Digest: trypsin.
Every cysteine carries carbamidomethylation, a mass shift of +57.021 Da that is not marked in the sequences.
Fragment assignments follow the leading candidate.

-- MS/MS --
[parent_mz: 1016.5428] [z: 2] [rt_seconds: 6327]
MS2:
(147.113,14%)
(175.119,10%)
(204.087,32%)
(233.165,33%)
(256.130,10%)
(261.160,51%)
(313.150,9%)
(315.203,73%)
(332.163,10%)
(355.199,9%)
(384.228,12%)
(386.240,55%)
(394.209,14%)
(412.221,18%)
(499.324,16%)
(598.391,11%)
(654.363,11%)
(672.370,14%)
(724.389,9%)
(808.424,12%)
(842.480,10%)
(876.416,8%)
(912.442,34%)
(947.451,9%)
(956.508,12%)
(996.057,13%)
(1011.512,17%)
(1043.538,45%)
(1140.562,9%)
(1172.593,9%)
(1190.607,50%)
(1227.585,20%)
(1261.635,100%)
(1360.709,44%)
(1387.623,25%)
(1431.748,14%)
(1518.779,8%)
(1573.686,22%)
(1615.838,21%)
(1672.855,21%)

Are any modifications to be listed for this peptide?
Modifications to report: none.

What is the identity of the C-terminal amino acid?
That is lysine (K).

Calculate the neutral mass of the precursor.
Take the m/z, subtract 1.00728, multiply what remains by 2, and you get 2031.071 Da.

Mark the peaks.
147.11  y1
233.17  a2
256.13  int. PSA
261.16  b2
313.15  int. GPSA
315.20  y3
355.20  int. PSAV
386.24  y4
499.32  y5
598.39  y6
654.36  b7-H2O
672.37  b7
808.42  y16(2+)
842.48  b9
956.51  y9
1043.54  y10
1190.61  b12
1261.64  y12
1360.71  y13
1431.75  y14
1518.78  y15
1615.84  y16
1672.86  y17

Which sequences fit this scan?
LFVGPSAVAFSNEDVIAPAK, 0.99

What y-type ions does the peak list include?
y1, y3, y4, y5, y6, y9, y10, y12, y13, y14, y15, y16 and y17.

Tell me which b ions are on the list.
b2, b7, b9 and b12.

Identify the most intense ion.
The peak at m/z 1261.635 is assigned to y12, which represents the last 12 residues (AFSNEDVIAPAK), charge 1+.